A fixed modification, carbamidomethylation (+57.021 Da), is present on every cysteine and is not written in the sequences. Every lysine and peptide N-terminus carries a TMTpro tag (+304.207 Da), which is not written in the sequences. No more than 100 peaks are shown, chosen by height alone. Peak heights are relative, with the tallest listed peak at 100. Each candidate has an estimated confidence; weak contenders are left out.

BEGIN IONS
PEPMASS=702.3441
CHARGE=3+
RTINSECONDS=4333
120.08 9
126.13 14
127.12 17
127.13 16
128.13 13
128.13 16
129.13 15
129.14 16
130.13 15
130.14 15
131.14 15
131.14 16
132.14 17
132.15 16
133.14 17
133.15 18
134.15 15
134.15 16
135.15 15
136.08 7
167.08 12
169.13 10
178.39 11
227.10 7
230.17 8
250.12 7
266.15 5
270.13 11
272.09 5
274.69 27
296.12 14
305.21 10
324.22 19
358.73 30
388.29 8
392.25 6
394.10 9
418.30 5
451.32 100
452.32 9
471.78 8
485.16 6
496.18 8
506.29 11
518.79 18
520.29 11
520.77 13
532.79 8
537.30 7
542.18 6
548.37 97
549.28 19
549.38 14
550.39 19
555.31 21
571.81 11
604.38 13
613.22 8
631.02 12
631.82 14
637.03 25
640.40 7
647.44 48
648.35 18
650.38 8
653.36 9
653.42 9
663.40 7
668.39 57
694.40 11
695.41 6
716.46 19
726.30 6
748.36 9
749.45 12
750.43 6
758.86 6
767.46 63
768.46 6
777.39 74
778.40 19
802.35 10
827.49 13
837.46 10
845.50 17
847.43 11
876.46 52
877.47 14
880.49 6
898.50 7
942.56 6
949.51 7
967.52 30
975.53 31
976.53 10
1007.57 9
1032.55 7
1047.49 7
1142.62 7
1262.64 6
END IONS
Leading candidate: SYIVMS[+79.9663]PES[+79.9663]PVK
Confidence: 90%
PTMs: phosphorylation on S6 and phosphorylation on S9
Chemical formula: C76[13C]14H149N15[15N]4O31P2S
Calculated monoisotopic mass: 2104.0214 Da
Error: -5.2 ppm
Bond coverage: 9 of 11
Observed mass: 2104.010 Da
Order taken from the database: P7-S9
Peak identities: 126.13 reporter ion; 127.12 reporter ion; 127.13 reporter ion; 128.13 reporter ion; 128.13 reporter ion; 129.13 reporter ion; 129.14 reporter ion; 130.13 reporter ion; 130.14 reporter ion; 131.14 reporter ion; 131.14 reporter ion; 132.14 reporter ion; 132.15 reporter ion; 133.14 reporter ion; 133.15 reporter ion; 134.15 reporter ion; 134.15 reporter ion; 135.15 reporter ion; 136.08 Y immonium; 305.21 cleaved tag; 324.22 y3++; 358.73 y4-H3PO4++; 392.25 b1; 394.10 int. S[+79.9663]PE; 451.32 y1; 452.32 y1 13C; 471.78 y6-H3PO4++; 520.77 y6++; 537.30 b2-H2O; 550.39 y2; 555.31 b2; 640.40 a3; 647.44 y3; 650.38 b3-H2O; 668.39 b3; 716.46 y4-H3PO4; 749.45 b4-H2O; 767.46 b4; 768.46 b4 13C; 845.50 y5-H3PO4; 880.49 b5-H2O; 898.50 b5; 942.56 y6-H3PO4; 967.52 b6-H3PO4; 1047.49 b6-H2O

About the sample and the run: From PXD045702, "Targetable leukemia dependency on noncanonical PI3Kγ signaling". This sample is of Homo sapiens origin. The study examines the dependency of acute leukemia cells on noncanonical PI3Kγ signaling, including PAK1 as a substrate, and the effects of the PI3Kγ inhibitor eganelisib. These runs are two injections of one TMTpro-18plex multiplexed phosphopeptide-enriched sample, so the conditions are mixed within each run. Conditions of this sample: extract: phosphopeptide enrichment (Fe-NTA). Cleaved with trypsin. The measurements used Orbitrap Fusion Lumos as the mass spectrometer and HCD for fragmentation.